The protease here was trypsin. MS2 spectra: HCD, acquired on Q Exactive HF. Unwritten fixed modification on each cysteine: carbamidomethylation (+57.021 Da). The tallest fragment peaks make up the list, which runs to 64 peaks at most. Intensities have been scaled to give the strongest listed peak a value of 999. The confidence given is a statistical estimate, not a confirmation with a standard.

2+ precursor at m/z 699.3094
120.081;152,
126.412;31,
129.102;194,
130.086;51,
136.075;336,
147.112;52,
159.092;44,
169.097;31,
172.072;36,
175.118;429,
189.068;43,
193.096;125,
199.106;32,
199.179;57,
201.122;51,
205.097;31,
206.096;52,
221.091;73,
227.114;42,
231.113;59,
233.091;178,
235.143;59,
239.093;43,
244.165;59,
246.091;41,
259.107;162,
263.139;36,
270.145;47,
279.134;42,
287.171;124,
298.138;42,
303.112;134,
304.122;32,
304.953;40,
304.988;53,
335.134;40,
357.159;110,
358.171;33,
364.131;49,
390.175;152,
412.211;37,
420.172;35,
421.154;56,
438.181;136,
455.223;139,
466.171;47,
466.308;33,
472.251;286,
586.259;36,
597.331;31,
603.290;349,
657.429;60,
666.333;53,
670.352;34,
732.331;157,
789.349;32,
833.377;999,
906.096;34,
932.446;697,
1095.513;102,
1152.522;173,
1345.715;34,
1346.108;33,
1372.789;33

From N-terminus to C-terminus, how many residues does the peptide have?
Residue count: 13.

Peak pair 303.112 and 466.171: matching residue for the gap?
Between the peaks lies a gap of 163.059, matching tyrosine (Y), for which the residue mass is 163.063.

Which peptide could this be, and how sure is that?
GGMGYVTEMPAER
Reliability: 0.99

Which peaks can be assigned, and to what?
imm. Y = 136.075, int. PA = 169.097, y(1) = 175.118, int. GM = 189.068, int. GY-CO = 193.096, int. VT = 201.122, int. GY = 221.091, int. YV-CO = 235.143, b(3) = 246.091, int. YV = 263.139, int. PAE = 298.138, b(4) = 303.112, y(3)-NH3 = 358.171, a(5) = 438.181, y(4)-NH3 = 455.223, b(5) = 466.171, y(4) = 472.251, y(5)-NH3 = 586.259, y(5) = 603.290, y(6) = 732.331, y(7) = 833.377, y(8) = 932.446, y(9) = 1095.513, y(10) = 1152.522

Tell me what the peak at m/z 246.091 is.
At m/z 246.091 the ion is b(3), which denotes the first 3 residues (GGM), charge 1+.

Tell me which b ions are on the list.
b3, b4 and b5.

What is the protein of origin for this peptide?
Short-chain specific acyl-CoA dehydrogenase, mitochondrial (Acads, Q07417), residues 368 to 380.